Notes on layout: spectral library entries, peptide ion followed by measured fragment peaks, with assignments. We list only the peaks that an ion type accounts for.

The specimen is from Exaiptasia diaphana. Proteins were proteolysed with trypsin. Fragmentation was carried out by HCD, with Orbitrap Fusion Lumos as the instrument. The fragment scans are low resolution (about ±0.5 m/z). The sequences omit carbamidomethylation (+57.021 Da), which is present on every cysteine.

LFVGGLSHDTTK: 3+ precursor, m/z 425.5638
[120.09,100.0] F immonium;
[129.03,62.8] y1-H2O;
[147.06,48.1] y1;
[175.05,33.3] y3^2;
[231.08,19.2] y2-NH3;
[233.16,55.8] a2;
[261.09,24.8] b2;
[301.17,14.6] y5^2;
[458.39,57.3] y9^2;
[474.22,45.9] b5;
[507.85,29.4] y10^2;
[601.22,16.4] y5;
[688.23,34.8] y6;
[915.35,55.7] y9;
[916.36,22.7] y9 13C
Probability correct: 0.99

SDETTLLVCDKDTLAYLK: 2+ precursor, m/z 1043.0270
[129.06,54.4] y1-H2O;
[136.06,43.2] Y immonium;
[147.06,46.0] y1;
[175.04,21.7] a2;
[203.02,46.0] b2;
[260.16,56.2] y2;
[332.08,48.2] b3;
[415.07,25.5] b4-H2O;
[423.20,45.1] y3;
[433.13,30.8] b4;
[494.24,35.0] y4;
[516.15,84.6] b5-H2O;
[517.22,25.2] b5-H2O 13C;
[534.15,31.8] b5;
[629.20,79.5] b6-H2O;
[630.27,29.2] b6-H2O 13C;
[647.22,55.2] b6;
[708.32,43.0] y6;
[742.25,37.1] b7-H2O;
[760.21,48.1] b7;
[761.30,27.2] b7 13C;
[823.32,30.2] y7;
[859.40,23.6] b8;
[877.53,42.0] y15^2;
[951.41,44.1] y8;
[952.47,30.1] y8 13C;
[1034.14,22.1] precursor-H2O^2;
[1066.41,52.7] y9;
[1067.36,28.8] y9 13C;
[1226.41,100.0] y10;
[1227.42,71.7] y10 13C;
[1325.54,69.2] y11;
[1326.50,44.6] y11 13C;
[1438.58,43.6] y12;
[1439.58,40.8] y12 13C
Probability correct: 0.99

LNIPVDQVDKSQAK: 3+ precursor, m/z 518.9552
[129.23,100.0] y1-H2O;
[147.16,18.1] y1;
[200.16,19.9] a2 or y2-H2O;
[211.12,13.9] b2-NH3;
[228.18,67.1] b2;
[433.34,10.4] y4;
[559.33,17.7] y10^2;
[561.35,11.6] y5;
[607.73,92.4] y11^2;
[664.45,29.4] y12^2;
[676.32,14.1] y6;
[721.37,9.4] y13^2;
[775.30,13.0] y7;
[1018.35,21.9] y9;
[1019.43,11.0] y9 13C
Probability correct: 0.99

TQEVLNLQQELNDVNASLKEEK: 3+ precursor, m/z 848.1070
[129.06,62.2] y1-H2O;
[147.06,31.2] y1;
[202.04,33.2] a2;
[213.14,30.9] b2-NH3;
[230.12,100.0] b2;
[359.14,63.9] b3;
[458.12,31.9] b4;
[571.28,40.2] b5;
[685.26,44.1] b6;
[804.31,37.0] y7;
[809.15,37.0] y14^2;
[905.28,37.9] b16^2;
[918.33,51.3] y8;
[920.48,29.5] y16-H2O^2;
[929.50,30.3] y16^2;
[977.58,31.2] y17-H2O^2;
[986.49,41.6] y17^2;
[1017.41,39.7] y9;
[1157.14,52.3] y20^2;
[1246.45,41.1] y11
Probability correct: 0.99